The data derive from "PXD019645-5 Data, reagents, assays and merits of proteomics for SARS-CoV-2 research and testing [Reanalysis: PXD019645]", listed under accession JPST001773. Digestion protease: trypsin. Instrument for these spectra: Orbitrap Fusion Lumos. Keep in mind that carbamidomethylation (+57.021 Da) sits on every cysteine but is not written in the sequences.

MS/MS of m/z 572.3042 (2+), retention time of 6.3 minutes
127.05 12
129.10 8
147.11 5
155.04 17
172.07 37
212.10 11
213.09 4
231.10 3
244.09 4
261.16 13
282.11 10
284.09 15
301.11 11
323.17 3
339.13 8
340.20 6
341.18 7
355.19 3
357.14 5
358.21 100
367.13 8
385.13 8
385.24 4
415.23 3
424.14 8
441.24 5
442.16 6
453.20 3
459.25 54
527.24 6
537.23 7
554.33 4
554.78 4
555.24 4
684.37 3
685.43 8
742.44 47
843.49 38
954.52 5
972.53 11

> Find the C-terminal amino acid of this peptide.
Lysine, written K.

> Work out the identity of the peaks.
147.11 = y1 +K, 261.16 = y2 +N, 358.21 = y3 +P, 459.25 = y4 +T, 685.43 = y6 +LI, 742.44 = y7 +G, 843.49 = y8 +T, 972.53 = y9 +E, 172.07 = b2 +GN, 301.11 = b3 +E, 129.10 = y1-H2O, 340.20 = y3-H2O, 341.18 = y3-NH3, 441.24 = y4-H2O, 554.33 = y5-H2O, 954.52 = y9-H2O, 155.04 = b2-NH3, 284.09 = b3-NH3, 385.13 = b4-NH3, 442.16 = b5-NH3, 555.24 = b6-NH3, 212.10 = internal-PN, 213.09 = internal-ET-H2O, 231.10 = internal-ET, 244.09 = internal-NE, 385.24 = internal-TGLI

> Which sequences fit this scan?
GNETGLITPNK
Match confidence: 99%

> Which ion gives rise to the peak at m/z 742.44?
The ion y7 gives the peak at m/z 742.44; it corresponds to the last 7 residues (GLITPNK), charge 1+.